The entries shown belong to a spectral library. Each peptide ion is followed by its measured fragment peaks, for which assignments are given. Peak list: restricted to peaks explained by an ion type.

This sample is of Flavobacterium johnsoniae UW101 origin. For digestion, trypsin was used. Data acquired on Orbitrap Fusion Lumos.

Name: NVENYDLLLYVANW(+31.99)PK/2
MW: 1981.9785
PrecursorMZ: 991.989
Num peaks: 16
186.1226 999 a2
214.1171 319 b2
229.1166 142 int(VE)
244.1643 443 y2
333.1180 139 int(NW(+31.99))
343.1601 249 b3
393.1384 126 int(NYD)
404.1550 152 int(ANW(+31.99))
445.2071 379 y3-NH3
462.2307 159 y3
576.2739 346 y4
647.3121 559 y5
746.3761 319 y6
909.4390 318 y7
1022.5212 283 y8
1135.6055 204 y9
Estimated probability: 0.90